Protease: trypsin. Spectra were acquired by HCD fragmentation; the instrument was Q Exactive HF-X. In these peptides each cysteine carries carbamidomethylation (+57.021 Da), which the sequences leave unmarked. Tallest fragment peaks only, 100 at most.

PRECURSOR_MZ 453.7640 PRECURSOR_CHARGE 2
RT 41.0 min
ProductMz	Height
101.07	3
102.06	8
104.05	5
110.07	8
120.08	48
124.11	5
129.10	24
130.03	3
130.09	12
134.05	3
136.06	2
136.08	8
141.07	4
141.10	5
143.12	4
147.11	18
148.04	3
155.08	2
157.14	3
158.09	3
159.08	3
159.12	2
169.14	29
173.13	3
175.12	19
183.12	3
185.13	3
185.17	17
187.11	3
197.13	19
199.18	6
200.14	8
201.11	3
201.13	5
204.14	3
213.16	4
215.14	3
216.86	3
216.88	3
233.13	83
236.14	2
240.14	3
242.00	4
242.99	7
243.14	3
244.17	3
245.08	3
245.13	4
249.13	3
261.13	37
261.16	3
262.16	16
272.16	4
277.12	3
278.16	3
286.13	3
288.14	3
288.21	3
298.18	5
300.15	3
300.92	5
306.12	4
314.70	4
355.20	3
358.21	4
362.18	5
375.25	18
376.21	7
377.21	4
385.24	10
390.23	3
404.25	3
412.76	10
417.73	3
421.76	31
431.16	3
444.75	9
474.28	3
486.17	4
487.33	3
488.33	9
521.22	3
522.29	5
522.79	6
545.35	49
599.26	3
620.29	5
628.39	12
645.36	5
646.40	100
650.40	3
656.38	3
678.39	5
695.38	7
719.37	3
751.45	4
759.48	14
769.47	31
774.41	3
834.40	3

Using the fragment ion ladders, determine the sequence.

Precursor record: m/z 453.7640 | charge 2+ | neutral mass 905.513 Da.

y series, reading in from the C-terminus, initial value water plus a proton (19.018):
y1 175.12: +156.10 = R
y2 262.16: +87.04 = S
y4 488.33: +226.17 = perhaps L/I + L/I
y5 545.35: +57.02 = G
y6 646.40: +101.05 = T
y7 759.48: +113.08 = L/I
From the final y ion to the full peptide (MH+): 147.04 = M(+15.99)

b ions: N-terminus first, starting mass one proton (1.007):
b2 261.13: +260.12 = possibly L/I + M(+15.99), or P + Y
b3 362.18: +101.05 = T

Partial sequence: M[Oxidation]LTG[226.17 Da]SR. L stands for leucine or isoleucine, which have the same mass.

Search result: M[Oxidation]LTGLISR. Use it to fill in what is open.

226.17: LI, 226.168 by calculation
Its calculated mass is 905.500 Da, and the precursor gives 905.513.

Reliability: near certain
Assigned peaks: 104.05 is imm(M) | 158.09 is y1-NH3+ | 175.12 is y1+ | 197.13 is b2-CH4SO+ | 233.13 is a2+ | 245.13 is y2-NH3+ | 261.13 is b2+ | 262.16 is y2+ | 272.16 is internal LTG | 298.18 is b3-CH4SO+ | 314.70 is y6-H2O++ | 355.20 is b4-CH4SO+ | 358.21 is y3-NH3+ | 362.18 is b3+ | 421.76 is prec-CH4SO++ | 444.75 is prec-H2O++ | 488.33 is y4+ | 545.35 is y5+ | 628.39 is y6-H2O+ | 646.40 is y6+ | 759.48 is y7+